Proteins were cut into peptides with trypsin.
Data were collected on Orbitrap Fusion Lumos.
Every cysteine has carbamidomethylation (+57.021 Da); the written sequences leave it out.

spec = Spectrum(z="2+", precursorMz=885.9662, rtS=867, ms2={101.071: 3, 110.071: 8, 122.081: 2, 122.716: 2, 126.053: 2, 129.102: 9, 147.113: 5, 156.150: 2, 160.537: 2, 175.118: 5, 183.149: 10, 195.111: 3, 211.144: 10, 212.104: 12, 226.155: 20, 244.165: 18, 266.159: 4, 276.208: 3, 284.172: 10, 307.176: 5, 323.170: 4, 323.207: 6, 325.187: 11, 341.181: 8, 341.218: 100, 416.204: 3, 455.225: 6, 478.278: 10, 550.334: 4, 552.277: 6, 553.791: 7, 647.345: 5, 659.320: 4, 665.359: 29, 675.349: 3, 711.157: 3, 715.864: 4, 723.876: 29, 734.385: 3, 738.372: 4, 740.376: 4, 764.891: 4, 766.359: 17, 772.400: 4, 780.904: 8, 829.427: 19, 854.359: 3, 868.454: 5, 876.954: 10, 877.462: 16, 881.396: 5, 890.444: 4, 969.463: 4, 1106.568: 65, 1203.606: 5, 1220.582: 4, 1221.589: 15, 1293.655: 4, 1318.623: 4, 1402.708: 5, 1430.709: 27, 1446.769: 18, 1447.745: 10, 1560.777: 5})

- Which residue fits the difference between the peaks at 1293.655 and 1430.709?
  Observed 137.054, residue mass 137.059, matched to histidine (H).

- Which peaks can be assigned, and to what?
  y1 +K = 147.113, y2 +P = 244.165, y3 +P = 341.218, y4 +H = 478.278, y6 +QQ = 734.385, y9 +PQF = 1106.568, y9++ = 553.791, y10 +D = 1221.589, y11++ +K = 675.349, y12 +P = 1446.769, y12++ = 723.876, y13 +N = 1560.777, y13++ = 780.904, y14++ +P = 829.427, b2 +LP = 211.144, b3 +N = 325.187, b5 +PK = 550.334, b6 +D = 665.359, b11 = 1293.655, b11++ = 647.345, b12 +H = 1430.709, b12++ = 715.864, y1-H2O = 129.102, y2-H2O = 226.155, y3-H2O = 323.207, y10-H2O = 1203.606, y13-NH3++ = 772.400, b3-H2O = 307.176, a2 = 183.149, p-H2O++ = 876.954, p-NH3++ = 877.462, internal PP = 195.111, internal PN = 212.104, internal PKD = 341.181, internal NPKD = 455.225, internal PNPKD = 552.277, internal PQFQQH = 766.359, Imm-Q = 101.071, Imm-H = 110.071

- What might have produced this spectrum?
  #1 LPNPKDPQFQQHPPK [0.99]

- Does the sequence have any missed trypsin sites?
  missed=1; after K5.

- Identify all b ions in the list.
  b2, b3, b5, b6, b11 and b12.